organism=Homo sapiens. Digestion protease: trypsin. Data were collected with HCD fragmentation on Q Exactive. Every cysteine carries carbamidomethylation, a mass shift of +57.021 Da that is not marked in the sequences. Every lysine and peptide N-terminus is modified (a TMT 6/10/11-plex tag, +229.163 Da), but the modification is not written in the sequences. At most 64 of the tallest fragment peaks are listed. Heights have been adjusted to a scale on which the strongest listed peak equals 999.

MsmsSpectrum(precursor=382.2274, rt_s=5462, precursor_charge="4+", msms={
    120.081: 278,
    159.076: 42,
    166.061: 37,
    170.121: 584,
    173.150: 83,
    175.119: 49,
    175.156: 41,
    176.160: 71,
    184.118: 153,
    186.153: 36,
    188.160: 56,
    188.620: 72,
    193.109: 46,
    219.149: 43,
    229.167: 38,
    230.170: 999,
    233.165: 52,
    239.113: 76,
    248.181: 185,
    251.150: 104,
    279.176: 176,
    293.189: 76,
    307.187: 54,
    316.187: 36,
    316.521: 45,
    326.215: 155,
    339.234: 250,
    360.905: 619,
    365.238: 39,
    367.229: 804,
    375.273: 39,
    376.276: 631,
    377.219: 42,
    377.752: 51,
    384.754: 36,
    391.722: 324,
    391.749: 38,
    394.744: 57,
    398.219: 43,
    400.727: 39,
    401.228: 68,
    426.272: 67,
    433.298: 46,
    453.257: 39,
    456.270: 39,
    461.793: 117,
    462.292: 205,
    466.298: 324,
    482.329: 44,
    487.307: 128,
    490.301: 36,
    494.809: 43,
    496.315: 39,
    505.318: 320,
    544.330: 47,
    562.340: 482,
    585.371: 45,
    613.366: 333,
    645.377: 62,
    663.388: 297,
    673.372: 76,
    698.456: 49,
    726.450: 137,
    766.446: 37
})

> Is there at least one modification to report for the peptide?
No modification to report.

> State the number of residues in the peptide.
9 residues long.

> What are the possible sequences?
- HVFIHTGEK | 0.99

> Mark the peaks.
- y1 +K, 376.276
- y2 +E, 505.318
- y3 +G, 562.340
- y4 +T, 663.388
- y5^2 +H, 400.727
- b1 +H, 367.229
- b1^2, 184.118
- b2 +V, 466.298
- b3 +F, 613.366
- b3^2, 307.187
- b4 +I, 726.450
- y2-H2O, 487.307
- y3-H2O, 544.330
- y4-H2O, 645.377
- y5-H2O^2, 391.722
- a1, 339.234
- a3, 585.371
- a4, 698.456
- TG internal, 159.076
- HT internal, 239.113
- IH internal, 251.150
- FIH internal, 398.219
- imm. F, 120.081
- whole tag, 230.170

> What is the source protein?
Zinc finger protein 148 (ZNF148, Q9UQR1), residues 189 to 197.

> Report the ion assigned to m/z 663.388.
It is y4 at m/z 663.388: the last 4 residues (TGEK), charge 1+.

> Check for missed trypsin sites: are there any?
It has none.